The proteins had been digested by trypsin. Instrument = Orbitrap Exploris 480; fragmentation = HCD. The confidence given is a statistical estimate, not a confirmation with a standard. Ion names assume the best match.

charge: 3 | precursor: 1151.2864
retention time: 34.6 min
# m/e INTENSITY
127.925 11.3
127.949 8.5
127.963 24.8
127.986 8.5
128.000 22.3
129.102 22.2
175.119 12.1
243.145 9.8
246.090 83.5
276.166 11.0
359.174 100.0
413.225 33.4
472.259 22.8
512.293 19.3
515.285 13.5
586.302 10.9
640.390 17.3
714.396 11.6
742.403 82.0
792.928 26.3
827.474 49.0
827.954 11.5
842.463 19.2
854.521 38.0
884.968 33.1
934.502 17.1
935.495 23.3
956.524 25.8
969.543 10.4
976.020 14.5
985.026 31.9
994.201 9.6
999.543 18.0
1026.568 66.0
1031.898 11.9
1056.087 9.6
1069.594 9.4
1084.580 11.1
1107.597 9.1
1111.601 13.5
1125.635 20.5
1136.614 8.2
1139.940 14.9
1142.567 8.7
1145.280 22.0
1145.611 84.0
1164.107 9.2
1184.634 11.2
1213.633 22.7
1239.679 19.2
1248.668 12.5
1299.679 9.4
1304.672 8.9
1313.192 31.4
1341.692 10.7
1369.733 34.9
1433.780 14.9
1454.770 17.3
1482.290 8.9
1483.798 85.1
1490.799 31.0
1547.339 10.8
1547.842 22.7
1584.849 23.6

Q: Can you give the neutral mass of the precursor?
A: Using (m/z − 1.00728) × 3, the mass is 3450.837 Da.

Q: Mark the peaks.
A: 175.119 y(1), 243.145 int(NK), 246.090 b(2), 276.166 y(2), 359.174 b(3), 413.225 y(3), 472.259 b(4), 512.293 y(4), 586.302 b(5), 640.390 y(5), 714.396 b(6), 742.403 y(13)^2, 792.928 y(14)^2, 827.474 b(7), 842.463 y(15)^2, 854.521 y(7), 884.968 b(15)^2, 934.502 b(16)^2, 935.495 y(17)^2, 956.524 b(8), 969.543 y(8), 976.020 b(17)-H2O^2, 985.026 b(17)^2, 999.543 y(18)^2, 1026.568 y(9), 1031.898 y(27)^3, 1056.087 y(19)^2, 1069.594 y(28)^3, 1084.580 b(9), 1107.597 y(29)^3, 1111.601 y(20)-NH3^2, 1125.635 y(10), 1145.280 precursor-H2O^3, 1145.611 precursor-NH3^3, 1164.107 b(20)^2, 1184.634 y(21)^2, 1213.633 b(10), 1239.679 y(11), 1248.668 y(22)^2, 1304.672 y(23)-NH3^2, 1313.192 y(23)^2, 1341.692 b(11), 1369.733 y(24)^2, 1433.780 y(25)^2, 1454.770 b(12), 1482.290 y(26)-NH3^2, 1483.798 y(13), 1490.799 y(26)^2, 1547.339 y(27)^2, 1547.842 y(27)^2 13C, 1584.849 y(14)

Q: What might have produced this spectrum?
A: MNIINKIEQEQLKADVTPFNVGDTIKVHTR
Certainty: confident